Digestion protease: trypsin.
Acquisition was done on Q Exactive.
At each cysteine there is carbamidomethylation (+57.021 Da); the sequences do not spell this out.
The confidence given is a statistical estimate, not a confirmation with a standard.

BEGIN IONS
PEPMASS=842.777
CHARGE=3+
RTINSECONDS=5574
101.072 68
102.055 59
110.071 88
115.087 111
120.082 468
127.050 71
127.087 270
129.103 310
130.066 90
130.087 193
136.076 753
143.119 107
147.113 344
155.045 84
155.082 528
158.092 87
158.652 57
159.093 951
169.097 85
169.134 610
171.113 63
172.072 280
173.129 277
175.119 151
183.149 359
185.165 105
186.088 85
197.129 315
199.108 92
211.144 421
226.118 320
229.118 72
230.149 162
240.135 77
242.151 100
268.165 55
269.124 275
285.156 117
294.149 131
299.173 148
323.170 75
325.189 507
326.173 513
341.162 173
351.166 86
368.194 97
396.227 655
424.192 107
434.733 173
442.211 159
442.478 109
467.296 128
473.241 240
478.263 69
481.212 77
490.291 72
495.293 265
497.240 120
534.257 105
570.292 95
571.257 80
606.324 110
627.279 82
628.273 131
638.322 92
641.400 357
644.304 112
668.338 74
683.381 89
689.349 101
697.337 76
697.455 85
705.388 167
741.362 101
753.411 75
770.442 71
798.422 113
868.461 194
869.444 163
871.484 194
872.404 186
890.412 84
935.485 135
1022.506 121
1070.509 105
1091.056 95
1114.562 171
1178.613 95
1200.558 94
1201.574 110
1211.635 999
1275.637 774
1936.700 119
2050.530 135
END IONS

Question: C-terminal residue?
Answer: Lysine, symbol K.

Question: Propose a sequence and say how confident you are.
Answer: GNPVEFPLNAVIPGWTEGLQLM(ox)K (prob. 99%)

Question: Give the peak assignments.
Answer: 101.072 = imm(Q), 102.055 = imm(E), 120.082 = imm(F), 129.103 = y1-H2O, 130.087 = y1-NH3, 147.113 = y1, 155.045 = b2-NH3, 159.093 = imm(W), 172.072 = b2, 230.149 = y2-CH4SO, 268.165 = int IPG, 269.124 = b3, 285.156 = int NAV, 294.149 = y2, 299.173 = int LNA, 325.189 = int PLN, 326.173 = int PVE, 341.162 = int PGW, 351.166 = b4-NH3, 368.194 = b4, 396.227 = int PLNA, 442.211 = int PGWT, 473.241 = int PVEF, 495.293 = int PLNAV, 497.240 = b5, 570.292 = int PVEFP, 606.324 = y11-CH4SO++, 627.279 = b6-NH3, 628.273 = int PGWTEG, 638.322 = y11++, 641.400 = y6-CH4SO, 644.304 = b6, 683.381 = int PVEFPL, 705.388 = y6, 741.362 = b7, 770.442 = y7-CH4SO, 871.484 = y8-CH4SO, 935.485 = y8, 1022.506 = b10-NH3, 1211.635 = y11-CH4SO, 1275.637 = y11

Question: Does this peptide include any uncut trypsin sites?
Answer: Zero.

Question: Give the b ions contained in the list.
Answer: b2, b3, b4, b5, b6 and b7.